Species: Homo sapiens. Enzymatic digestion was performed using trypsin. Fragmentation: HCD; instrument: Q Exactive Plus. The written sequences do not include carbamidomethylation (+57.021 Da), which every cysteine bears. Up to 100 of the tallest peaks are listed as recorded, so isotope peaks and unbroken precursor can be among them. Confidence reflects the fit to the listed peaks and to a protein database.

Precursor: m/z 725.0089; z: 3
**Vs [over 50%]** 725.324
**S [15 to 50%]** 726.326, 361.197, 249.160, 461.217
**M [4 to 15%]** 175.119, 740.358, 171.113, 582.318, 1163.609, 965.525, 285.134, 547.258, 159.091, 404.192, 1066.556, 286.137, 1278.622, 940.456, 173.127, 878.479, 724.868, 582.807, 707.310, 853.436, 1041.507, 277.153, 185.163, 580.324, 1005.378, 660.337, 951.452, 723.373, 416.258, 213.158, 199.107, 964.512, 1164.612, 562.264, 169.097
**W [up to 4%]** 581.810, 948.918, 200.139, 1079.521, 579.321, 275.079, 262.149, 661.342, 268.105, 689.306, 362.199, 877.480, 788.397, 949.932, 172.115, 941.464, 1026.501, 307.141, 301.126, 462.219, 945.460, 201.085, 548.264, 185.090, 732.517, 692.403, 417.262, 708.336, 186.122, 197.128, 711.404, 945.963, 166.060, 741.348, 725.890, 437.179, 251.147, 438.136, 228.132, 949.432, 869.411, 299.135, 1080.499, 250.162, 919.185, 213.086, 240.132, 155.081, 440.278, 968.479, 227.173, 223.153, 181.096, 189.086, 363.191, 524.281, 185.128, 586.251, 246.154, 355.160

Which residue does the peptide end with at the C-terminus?
The residue is arginine (R).

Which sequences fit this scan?
LYCNVDSNKQYQLADWR
Conf.: 99%

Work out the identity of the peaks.
361.197 → y2
249.160 → a2
175.119 → y1
547.258 → y4
159.091 → imm(W)
277.153 → b2
660.337 → y5
951.452 → y7
948.918 → y15(2+)
1079.521 → y8
661.342 → y5 isotope
362.199 → y2 isotope
788.397 → y6
548.264 → y4 isotope
437.179 → b3
250.162 → a2 isotope

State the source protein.
Exosome complex component 10 (EXOSC10, Q01780), residues 409 to 425.

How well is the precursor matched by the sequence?
Calc. m/z 725.0092, error -0.4 ppm.

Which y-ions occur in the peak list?
y1, y2, y4, y5, y6, y7, y8 and y15.

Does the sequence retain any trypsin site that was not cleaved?
Uncut after K9; total 1.